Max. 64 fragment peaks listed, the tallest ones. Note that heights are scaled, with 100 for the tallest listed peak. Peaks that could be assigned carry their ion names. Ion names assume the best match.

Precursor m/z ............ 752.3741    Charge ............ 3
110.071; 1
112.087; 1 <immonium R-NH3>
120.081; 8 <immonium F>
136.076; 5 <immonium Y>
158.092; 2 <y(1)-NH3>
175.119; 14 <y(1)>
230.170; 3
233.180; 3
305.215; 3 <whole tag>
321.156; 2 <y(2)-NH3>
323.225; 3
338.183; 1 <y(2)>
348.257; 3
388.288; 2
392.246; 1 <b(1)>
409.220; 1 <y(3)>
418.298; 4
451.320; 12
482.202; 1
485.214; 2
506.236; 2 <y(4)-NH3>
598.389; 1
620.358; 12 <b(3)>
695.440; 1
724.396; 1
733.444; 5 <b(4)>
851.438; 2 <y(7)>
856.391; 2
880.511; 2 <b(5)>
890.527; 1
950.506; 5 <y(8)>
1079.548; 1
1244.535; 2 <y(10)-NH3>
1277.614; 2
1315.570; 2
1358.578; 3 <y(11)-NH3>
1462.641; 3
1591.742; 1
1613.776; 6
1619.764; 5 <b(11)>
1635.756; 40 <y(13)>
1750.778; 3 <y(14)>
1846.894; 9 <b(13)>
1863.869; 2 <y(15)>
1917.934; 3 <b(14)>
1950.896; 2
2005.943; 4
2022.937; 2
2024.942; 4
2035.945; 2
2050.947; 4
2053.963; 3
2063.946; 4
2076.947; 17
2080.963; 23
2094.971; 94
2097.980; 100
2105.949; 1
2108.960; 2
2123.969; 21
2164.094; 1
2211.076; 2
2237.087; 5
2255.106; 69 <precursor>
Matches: {"[TMTpro]-SLDLFNC[Carbamidomethyl]EVTNLNAYR + a sodium ion in place of a proton (+21.982 Da) (site open)": "90%"}
Protein: Acidic leucine-rich nuclear phosphoprotein 32 family member A (Anp32a, P49911)
Observed mass: 2254.100 Da

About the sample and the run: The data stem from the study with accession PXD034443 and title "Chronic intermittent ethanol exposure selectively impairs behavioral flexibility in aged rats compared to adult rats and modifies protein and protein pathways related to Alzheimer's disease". The sample was taken from Rattus norvegicus. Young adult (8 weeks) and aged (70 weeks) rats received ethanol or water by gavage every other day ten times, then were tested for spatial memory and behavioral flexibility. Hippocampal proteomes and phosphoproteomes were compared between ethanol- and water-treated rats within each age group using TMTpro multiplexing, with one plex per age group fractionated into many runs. Experimental condition: material: hippocampus; time: aged (70 weeks old at start); tmt mix: ethanol gavage and water gavage rats; fraction: 6. The protease here was trypsin. Acquisition instrument: Q Exactive HF.